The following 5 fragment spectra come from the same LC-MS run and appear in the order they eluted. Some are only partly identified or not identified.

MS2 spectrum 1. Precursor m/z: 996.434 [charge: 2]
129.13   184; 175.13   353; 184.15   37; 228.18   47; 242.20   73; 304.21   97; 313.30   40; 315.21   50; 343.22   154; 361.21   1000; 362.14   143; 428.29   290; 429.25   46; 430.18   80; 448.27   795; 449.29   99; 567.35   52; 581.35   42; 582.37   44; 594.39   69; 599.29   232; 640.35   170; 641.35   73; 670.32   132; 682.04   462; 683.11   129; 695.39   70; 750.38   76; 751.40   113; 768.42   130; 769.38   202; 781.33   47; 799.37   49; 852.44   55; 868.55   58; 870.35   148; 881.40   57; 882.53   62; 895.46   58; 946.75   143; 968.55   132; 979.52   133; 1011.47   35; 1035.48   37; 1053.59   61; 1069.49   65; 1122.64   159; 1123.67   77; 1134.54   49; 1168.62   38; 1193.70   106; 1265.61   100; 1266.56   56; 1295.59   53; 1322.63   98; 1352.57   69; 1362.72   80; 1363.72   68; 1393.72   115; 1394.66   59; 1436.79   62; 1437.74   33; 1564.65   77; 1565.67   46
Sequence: IKADPDGPEAQAEAC[+47.9847]SGER 90%
Matched peaks:
129.13   184 unassigned; 175.13   353 y1; 184.15   37 unassigned; 228.18   47 unassigned; 242.20   73 b2; 304.21   97 y2; 313.30   40 b3; 315.21   50 unassigned; 343.22   154 y3-H2O; 361.21   1000 y3; 362.14   143 y3 isotope; 428.29   290 b4; 429.25   46 b4 isotope; 430.18   80 y4-H2O; 448.27   795 y4; 449.29   99 y4 isotope; 567.35   52 unassigned; 581.35   42 y5-H2O; 582.37   44 unassigned; 594.39   69 unassigned; 599.29   232 y5; 640.35   170 b6; 641.35   73 b6 isotope; 670.32   132 y6; 682.04   462 unassigned; 683.11   129 unassigned; 695.39   70 unassigned; 750.38   76 unassigned; 751.40   113 unassigned; 768.42   130 unassigned; 769.38   202 unassigned; 781.33   47 y7-H2O; 799.37   49 y7; 852.44   55 y8-H2O; 868.55   58 unassigned; 870.35   148 y8; 881.40   57 unassigned; 882.53   62 unassigned; 895.46   58 a9; 946.75   143 unassigned; 968.55   132 unassigned; 979.52   133 unassigned; 1011.47   35 unassigned; 1035.48   37 unassigned; 1053.59   61 unassigned; 1069.49   65 y10; 1122.64   159 b11; 1123.67   77 b11 isotope; 1134.54   49 unassigned; 1168.62   38 unassigned; 1193.70   106 b12; 1265.61   100 unassigned; 1266.56   56 unassigned; 1295.59   53 y12; 1322.63   98 b13; 1352.57   69 y13; 1362.72   80 unassigned; 1363.72   68 unassigned; 1393.72   115 b14; 1394.66   59 b14 isotope; 1436.79   62 unassigned; 1437.74   33 unassigned; 1564.65   77 y15; 1565.67   46 y15 isotope

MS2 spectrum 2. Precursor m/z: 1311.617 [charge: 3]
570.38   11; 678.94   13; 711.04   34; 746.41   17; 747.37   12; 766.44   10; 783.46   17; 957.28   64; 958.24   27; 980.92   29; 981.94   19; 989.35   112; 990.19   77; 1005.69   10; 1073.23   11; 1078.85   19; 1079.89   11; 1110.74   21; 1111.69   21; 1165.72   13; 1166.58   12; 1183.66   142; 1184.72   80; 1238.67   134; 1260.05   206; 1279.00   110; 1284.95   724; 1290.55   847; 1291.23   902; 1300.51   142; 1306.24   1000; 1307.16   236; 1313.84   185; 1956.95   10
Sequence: RPQYSNPPVQGEVMEGADNQGAGEQGRPVRQNM[+15.9949]YR at M+1 30% / RPQYSNPPVQGEVM[+15.9949]EGADNQGAGEQGRPVRQNMYR at M+1 25%
Matched peaks for the first candidate:
570.38   11 unassigned; 678.94   13 unassigned; 711.04   34 y11²⁺; 746.41   17 b6; 747.37   12 unassigned; 766.44   10 unassigned; 783.46   17 unassigned; 957.28   64 unassigned; 958.24   27 unassigned; 980.92   29 y17-NH3²⁺; 981.94   19 unassigned; 989.35   112 y17²⁺; 990.19   77 unassigned; 1005.69   10 unassigned; 1073.23   11 unassigned; 1078.85   19 unassigned; 1079.89   11 unassigned; 1110.74   21 y20²⁺; 1111.69   21 unassigned; 1165.72   13 unassigned; 1166.58   12 unassigned; 1183.66   142 unassigned; 1184.72   80 unassigned; 1238.67   134 unassigned; 1260.05   206 unassigned; 1279.00   110 unassigned; 1284.95   724 unassigned; 1290.55   847 y23²⁺; 1291.23   902 unassigned; 1300.51   142 unassigned; 1306.24   1000 unassigned; 1307.16   236 unassigned; 1313.84   185 unassigned; 1956.95   10 unassigned

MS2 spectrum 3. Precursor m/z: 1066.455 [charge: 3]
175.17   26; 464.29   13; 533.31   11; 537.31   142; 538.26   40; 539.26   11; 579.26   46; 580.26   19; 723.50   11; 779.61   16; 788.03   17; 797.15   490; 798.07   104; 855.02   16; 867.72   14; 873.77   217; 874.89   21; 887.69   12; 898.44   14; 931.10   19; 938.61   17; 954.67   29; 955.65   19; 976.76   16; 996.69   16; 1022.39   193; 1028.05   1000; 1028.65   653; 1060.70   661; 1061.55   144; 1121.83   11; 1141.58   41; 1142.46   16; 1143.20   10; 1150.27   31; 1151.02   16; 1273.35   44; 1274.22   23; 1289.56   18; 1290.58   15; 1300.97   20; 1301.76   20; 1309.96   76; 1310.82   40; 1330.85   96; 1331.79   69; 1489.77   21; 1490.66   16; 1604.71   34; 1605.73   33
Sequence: DGPHGDYRGGEGPGHDFRGGDFSSSDFQSR at M+1 85% / DGPHGDYRGGEGPGHDFRGGDFSSSDFQ[+0.9840]SR 5%
Matched peaks for the first candidate:
175.17   26 y1; 464.29   13 b5; 533.31   11 unassigned; 537.31   142 y4; 538.26   40 y4 isotope; 539.26   11 unassigned; 579.26   46 b6; 580.26   19 b6 isotope; 723.50   11 unassigned; 779.61   16 unassigned; 788.03   17 unassigned; 797.15   490 y14²⁺; 798.07   104 unassigned; 855.02   16 unassigned; 867.72   14 unassigned; 873.77   217 y24³⁺; 874.89   21 unassigned; 887.69   12 unassigned; 898.44   14 b8; 931.10   19 unassigned; 938.61   17 unassigned; 954.67   29 b18²⁺; 955.65   19 unassigned; 976.76   16 unassigned; 996.69   16 unassigned; 1022.39   193 unassigned; 1028.05   1000 y29³⁺; 1028.65   653 y19²⁺; 1060.70   661 unassigned; 1061.55   144 unassigned; 1121.83   11 unassigned; 1141.58   41 b11; 1142.46   16 b11 isotope; 1143.20   10 unassigned; 1150.27   31 y22²⁺; 1151.02   16 unassigned; 1273.35   44 b25²⁺; 1274.22   23 unassigned; 1289.56   18 y12; 1290.58   15 y12 isotope; 1300.97   20 unassigned; 1301.76   20 unassigned; 1309.96   76 y24²⁺; 1310.82   40 unassigned; 1330.85   96 b26²⁺; 1331.79   69 unassigned; 1489.77   21 b15; 1490.66   16 b15 isotope; 1604.71   34 b16; 1605.73   33 b16 isotope

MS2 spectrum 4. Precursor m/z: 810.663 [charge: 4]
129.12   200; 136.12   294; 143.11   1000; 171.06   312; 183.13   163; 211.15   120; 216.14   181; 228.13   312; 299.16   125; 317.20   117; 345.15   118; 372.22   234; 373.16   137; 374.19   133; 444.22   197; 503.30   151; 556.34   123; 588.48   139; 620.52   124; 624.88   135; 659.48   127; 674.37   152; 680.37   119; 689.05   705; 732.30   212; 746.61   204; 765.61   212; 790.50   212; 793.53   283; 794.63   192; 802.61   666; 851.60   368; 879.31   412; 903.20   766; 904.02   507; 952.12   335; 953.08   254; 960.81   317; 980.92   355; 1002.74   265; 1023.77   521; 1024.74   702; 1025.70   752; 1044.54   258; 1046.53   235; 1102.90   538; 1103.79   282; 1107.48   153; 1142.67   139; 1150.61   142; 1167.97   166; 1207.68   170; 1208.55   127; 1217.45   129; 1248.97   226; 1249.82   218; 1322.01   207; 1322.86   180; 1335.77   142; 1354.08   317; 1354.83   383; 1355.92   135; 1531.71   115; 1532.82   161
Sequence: AVGASFPLYEPAKM[+15.9949]KTPVQYSQQQNSPQK at M+1 85%
Matched peaks:
129.12   200 y1-H2O; 136.12   294 imm Y; 143.11   1000 a2; 171.06   312 b2; 183.13   163 unassigned; 211.15   120 unassigned; 216.14   181 unassigned; 228.13   312 b3; 299.16   125 b4; 317.20   117 unassigned; 345.15   118 unassigned; 372.22   234 y3; 373.16   137 unassigned; 374.19   133 unassigned; 444.22   197 unassigned; 503.30   151 unassigned; 556.34   123 y5-NH3; 588.48   139 unassigned; 620.52   124 unassigned; 624.88   135 unassigned; 659.48   127 unassigned; 674.37   152 unassigned; 680.37   119 unassigned; 689.05   705 unassigned; 732.30   212 unassigned; 746.61   204 unassigned; 765.61   212 unassigned; 790.50   212 unassigned; 793.53   283 unassigned; 794.63   192 unassigned; 802.61   666 unassigned; 851.60   368 unassigned; 879.31   412 unassigned; 903.20   766 b17²⁺; 904.02   507 unassigned; 952.12   335 y24³⁺; 953.08   254 unassigned; 960.81   317 unassigned; 980.92   355 y25³⁺; 1002.74   265 unassigned; 1023.77   521 y27³⁺; 1024.74   702 unassigned; 1025.70   752 unassigned; 1044.54   258 y9; 1046.53   235 unassigned; 1102.90   538 y19²⁺; 1103.79   282 unassigned; 1107.48   153 unassigned; 1142.67   139 unassigned; 1150.61   142 unassigned; 1167.97   166 unassigned; 1207.68   170 y10; 1208.55   127 y10 isotope; 1217.45   129 unassigned; 1248.97   226 y21²⁺; 1249.82   218 unassigned; 1322.01   207 unassigned; 1322.86   180 unassigned; 1335.77   142 y11; 1354.08   317 y23²⁺; 1354.83   383 unassigned; 1355.92   135 unassigned; 1531.71   115 y13; 1532.82   161 unassigned

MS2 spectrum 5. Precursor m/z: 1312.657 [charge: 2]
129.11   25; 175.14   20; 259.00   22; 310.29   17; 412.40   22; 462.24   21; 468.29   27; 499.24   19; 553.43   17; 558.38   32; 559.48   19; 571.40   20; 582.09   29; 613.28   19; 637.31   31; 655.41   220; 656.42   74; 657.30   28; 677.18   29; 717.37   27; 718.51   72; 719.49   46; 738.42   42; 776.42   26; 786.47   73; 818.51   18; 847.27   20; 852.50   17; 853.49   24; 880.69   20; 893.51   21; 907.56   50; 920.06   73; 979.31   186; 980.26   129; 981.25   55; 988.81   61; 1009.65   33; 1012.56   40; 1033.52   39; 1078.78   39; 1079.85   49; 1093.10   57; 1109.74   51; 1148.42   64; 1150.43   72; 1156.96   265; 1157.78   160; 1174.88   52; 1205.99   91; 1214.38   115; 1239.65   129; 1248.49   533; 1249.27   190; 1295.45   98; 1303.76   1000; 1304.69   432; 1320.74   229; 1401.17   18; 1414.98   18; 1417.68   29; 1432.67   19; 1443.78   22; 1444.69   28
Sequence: VPDRGGRPNEIEPPPPEMPPWQK at M+1 90% / VPDRGGRPN[+0.9840]EIEPPPPEMPPWQK 5%
Matched peaks for the first candidate:
129.11   25 y1-H2O; 175.14   20 unassigned; 259.00   22 unassigned; 310.29   17 unassigned; 412.40   22 unassigned; 462.24   21 unassigned; 468.29   27 b4; 499.24   19 unassigned; 553.43   17 unassigned; 558.38   32 y4; 559.48   19 unassigned; 571.40   20 unassigned; 582.09   29 unassigned; 613.28   19 unassigned; 637.31   31 unassigned; 655.41   220 y5; 656.42   74 y5 isotope; 657.30   28 unassigned; 677.18   29 unassigned; 717.37   27 unassigned; 718.51   72 unassigned; 719.49   46 unassigned; 738.42   42 b7; 776.42   26 unassigned; 786.47   73 y6; 818.51   18 b8-NH3; 847.27   20 unassigned; 852.50   17 unassigned; 853.49   24 unassigned; 880.69   20 unassigned; 893.51   21 unassigned; 907.56   50 unassigned; 920.06   73 unassigned; 979.31   186 unassigned; 980.26   129 unassigned; 981.25   55 unassigned; 988.81   61 unassigned; 1009.65   33 unassigned; 1012.56   40 y8; 1033.52   39 unassigned; 1078.78   39 unassigned; 1079.85   49 unassigned; 1093.10   57 unassigned; 1109.74   51 y9; 1148.42   64 unassigned; 1150.43   72 unassigned; 1156.96   265 y20²⁺; 1157.78   160 unassigned; 1174.88   52 unassigned; 1205.99   91 unassigned; 1214.38   115 y21²⁺; 1239.65   129 unassigned; 1248.49   533 unassigned; 1249.27   190 unassigned; 1295.45   98 unassigned; 1303.76   1000 y11; 1304.69   432 y11 isotope; 1320.74   229 b12; 1401.17   18 unassigned; 1414.98   18 unassigned; 1417.68   29 b13; 1432.67   19 unassigned; 1443.78   22 unassigned; 1444.69   28 unassigned

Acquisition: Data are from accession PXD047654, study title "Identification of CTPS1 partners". Taxonomy: Homo sapiens. The study asks which proteins associate with the CTP synthetase CTPS1. GFP-tagged CTPS1 or GFP alone was stably expressed in CTPS1-knockout HEK293T cells and pulled down with anti-GFP beads for interactor identification by LC-MS/MS, with four independent samples per bait. Sample conditions: strain: HEK293T; material: cells; extract: GFP-Trap immunoprecipitate, on-bead tryptic digest. Protein cleavage by trypsin. Setup: Orbitrap Fusion, HCD. Low-resolution MS/MS; allow 0.5 m/z on fragment masses.